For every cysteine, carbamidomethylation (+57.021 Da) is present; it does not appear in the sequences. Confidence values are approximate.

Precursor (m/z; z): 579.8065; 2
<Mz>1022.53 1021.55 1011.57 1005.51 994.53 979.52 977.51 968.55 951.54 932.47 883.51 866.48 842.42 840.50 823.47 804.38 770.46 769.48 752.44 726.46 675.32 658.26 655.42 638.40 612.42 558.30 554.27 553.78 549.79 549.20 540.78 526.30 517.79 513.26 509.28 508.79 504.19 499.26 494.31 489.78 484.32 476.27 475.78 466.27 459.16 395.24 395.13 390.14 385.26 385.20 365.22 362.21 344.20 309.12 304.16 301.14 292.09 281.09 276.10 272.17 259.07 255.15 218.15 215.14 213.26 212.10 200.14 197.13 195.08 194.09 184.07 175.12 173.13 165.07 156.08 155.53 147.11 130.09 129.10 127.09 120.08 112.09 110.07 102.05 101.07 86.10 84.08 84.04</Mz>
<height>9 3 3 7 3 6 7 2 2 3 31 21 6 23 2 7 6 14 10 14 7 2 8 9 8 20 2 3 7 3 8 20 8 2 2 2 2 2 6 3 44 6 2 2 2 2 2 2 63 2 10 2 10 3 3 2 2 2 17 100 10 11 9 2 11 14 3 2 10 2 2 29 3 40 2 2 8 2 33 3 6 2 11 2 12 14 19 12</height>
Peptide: M(+15.99)QNNK(+43.01)VLPR 90%
Modifications: oxidation on M1 and carbamylation on K5
Monoisotopic mass: 1157.5975 Da
Matched intensity: 50%
Order not fixed by the main ion series: none
Peak assignments: 84.04 -> immonium Q-NH3, 86.10 -> immonium L/I, 101.07 -> immonium Q, 112.09 -> immonium R-NH3, 175.12 -> y1, 212.10 -> b2-CH4SO, 255.15 -> y2-NH3, 259.07 -> b2-NH3, 272.17 -> y2, 276.10 -> b2, 385.26 -> y3, 390.14 -> b3, 484.32 -> y4, 499.26 -> NNK(+43.01)V internal, 504.19 -> b4, 638.40 -> y5-NH3, 655.42 -> y5, 658.26 -> b5-NH3, 752.44 -> y6-NH3, 769.48 -> y6, 866.48 -> y7-NH3, 883.51 -> y7, 1011.57 -> y8

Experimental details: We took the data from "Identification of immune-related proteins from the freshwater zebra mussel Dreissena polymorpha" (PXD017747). Organism: Dreissena polymorpha. The proteins had been digested by trypsin. Mass spectrometer: Q Exactive HF.